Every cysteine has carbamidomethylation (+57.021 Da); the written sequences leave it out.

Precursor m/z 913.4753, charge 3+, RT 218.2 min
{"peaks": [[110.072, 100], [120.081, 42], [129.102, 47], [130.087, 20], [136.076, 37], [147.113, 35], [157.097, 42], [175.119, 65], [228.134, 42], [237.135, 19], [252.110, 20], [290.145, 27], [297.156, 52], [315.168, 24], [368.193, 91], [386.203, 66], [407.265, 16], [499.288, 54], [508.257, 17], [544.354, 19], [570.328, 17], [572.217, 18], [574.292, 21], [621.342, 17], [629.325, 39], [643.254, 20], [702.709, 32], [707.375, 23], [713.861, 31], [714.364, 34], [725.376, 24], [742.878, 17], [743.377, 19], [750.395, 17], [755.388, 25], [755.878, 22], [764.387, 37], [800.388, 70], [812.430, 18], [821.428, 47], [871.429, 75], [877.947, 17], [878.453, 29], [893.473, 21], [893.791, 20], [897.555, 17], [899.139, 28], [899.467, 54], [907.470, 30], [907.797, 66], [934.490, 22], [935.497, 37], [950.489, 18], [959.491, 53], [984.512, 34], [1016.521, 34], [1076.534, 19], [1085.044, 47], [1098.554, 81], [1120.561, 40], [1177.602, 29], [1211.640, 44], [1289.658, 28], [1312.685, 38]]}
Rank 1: [+43.0058]-LASALAHNPNSGLHTINLAGNPLEDR
Estimated probability: 99%
Modified residues: carbamylation on the N-terminus; Elemental formula: C116H188N38O39; Theoretical neutral mass: 2737.3896 Da; Explained intensity: 74%; Cleavages seen: 19 of 25; Protein: F-actin-uncapping protein LRRC16A (CARMIL1, Q5VZK9); Organism: Homo sapiens; Precursor neutral mass: 2737.404 Da; Residues the ladder does not order: P9-L13, P22-E24
Peak annotations: y_1 = 175.12, y_2 = 290.15, y_5 = 629.33, y_6 = 743.38, y_7 = 800.39, y_8 = 871.43, y_9 = 984.51, y_10 = 1098.55, y_11 = 1211.64, y_12 = 1312.69, y_13++ = 725.38, y_18++ = 959.49, y_19++ = 1016.52, y_20++ = 1085.04, y_21++ = 1120.56, b_1 = 157.10, b_2 = 228.13, b_3 = 315.17, b_4 = 386.20, b_5 = 499.29, b_6 = 570.33, b_8 = 821.43, b_13 = 1289.66, b_14++ = 713.86, b_15++ = 764.39, b_17++ = 877.95, b_18++ = 934.49, y_18-H2O++ = 950.49, y_20-NH3++ = 1076.53, b_3-H2O = 297.16, b_4-H2O = 368.19, b_10-NH3++ = 508.26, b_15-H2O++ = 755.39, b_15-NH3++ = 755.88, a_1 = 129.10, parent-H2O+++ = 907.47, parent-NH3+++ = 907.80, internal HN = 252.11, immonium H = 110.07, b_14++ iso1 = 714.36, b_17++ iso1 = 878.45

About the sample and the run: In terms of species, the sample is from Homo sapiens. Sample details: material: cell line; strain: KURAMOCHI. Enzyme used for proteolysis: trypsin. Which fragmentation method? HCD.